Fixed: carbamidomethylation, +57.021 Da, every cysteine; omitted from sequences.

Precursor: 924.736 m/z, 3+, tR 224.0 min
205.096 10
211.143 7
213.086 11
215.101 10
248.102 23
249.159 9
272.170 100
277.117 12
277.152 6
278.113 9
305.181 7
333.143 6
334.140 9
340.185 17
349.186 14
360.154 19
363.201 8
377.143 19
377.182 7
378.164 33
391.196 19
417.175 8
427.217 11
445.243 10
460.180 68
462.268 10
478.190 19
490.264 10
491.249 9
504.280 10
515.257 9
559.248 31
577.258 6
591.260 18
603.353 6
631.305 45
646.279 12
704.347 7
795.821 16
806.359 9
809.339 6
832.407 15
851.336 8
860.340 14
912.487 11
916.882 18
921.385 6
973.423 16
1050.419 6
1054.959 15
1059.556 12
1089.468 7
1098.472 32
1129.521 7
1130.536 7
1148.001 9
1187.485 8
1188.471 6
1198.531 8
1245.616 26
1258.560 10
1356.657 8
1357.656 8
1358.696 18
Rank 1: [+43.0058]-GFETVSYLLEGGSMAHEDFCGHTGK [0.99]
Modifications: carbamylation on the N-terminus
Chemical formula: C119H174N32O41S2
Theoretical neutral mass: 2771.1956 Da
Explained intensity: 44%
Bond coverage: 14 of 24
Organism: Homo sapiens
Labelled peaks:
460.180	b4-H2O
378.164	internal-FET
1098.472	y20(2+)
559.248	b5-H2O
248.102	b2
360.154	internal-FET-H2O
377.143	b3
478.190	b4
916.882	y17(2+)
795.821	y15(2+)
973.423	y18(2+)
1054.959	y19(2+)
860.340	y16(2+)
646.279	b6-H2O
1148.001	y21(2+)
806.359	y7
1198.531	y22(2+)
1187.485	y10
851.336	y16-H2O(2+)
305.181	y3
1089.468	y20-H2O(2+)
809.339	b7-H2O
921.385	y8
577.258	b5
1050.419	y9

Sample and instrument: Organism of origin: Homo sapiens. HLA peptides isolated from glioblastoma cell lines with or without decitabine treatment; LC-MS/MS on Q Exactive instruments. The fragments were produced by HCD.